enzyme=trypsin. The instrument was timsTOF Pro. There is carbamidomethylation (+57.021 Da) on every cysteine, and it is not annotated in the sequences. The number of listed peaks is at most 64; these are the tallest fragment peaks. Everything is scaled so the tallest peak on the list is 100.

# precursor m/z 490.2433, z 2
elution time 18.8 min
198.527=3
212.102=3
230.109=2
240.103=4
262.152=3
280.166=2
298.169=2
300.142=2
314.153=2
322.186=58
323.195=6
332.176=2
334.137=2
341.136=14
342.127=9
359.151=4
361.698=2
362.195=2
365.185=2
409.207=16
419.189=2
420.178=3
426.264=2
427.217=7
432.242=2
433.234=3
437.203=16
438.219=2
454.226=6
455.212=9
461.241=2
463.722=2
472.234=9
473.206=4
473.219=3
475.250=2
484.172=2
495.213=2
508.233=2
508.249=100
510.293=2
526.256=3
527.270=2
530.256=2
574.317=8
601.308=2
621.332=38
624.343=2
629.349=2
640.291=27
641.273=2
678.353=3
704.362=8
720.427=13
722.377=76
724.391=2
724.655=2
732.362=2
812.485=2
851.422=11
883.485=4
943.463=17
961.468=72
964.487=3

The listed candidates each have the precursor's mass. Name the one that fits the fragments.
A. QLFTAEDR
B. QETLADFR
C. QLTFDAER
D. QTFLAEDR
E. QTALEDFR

Result: B, QETLADFR. The counts of b and y ions that match are 2 for A, 8 for B, 1 for C, 3 for D and 3 for E.

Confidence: secure, 99%
Marked peaks: y4 = 508.249, y6 = 722.377, y2 = 322.186, y5 = 621.332, b6-H2O = 640.291, y3 = 437.203, y7 = 851.422, b4-NH3 = 455.212, b3-NH3 = 342.127, b4 = 472.234, y6-H2O = 704.362, b4-H2O = 454.226, b3 = 359.151, b5-NH3 = 526.256, y3-NH3 = 420.178, internal ADF = 334.137, b6-NH3 = 641.273, a2 = 230.109, y6^2+ = 361.698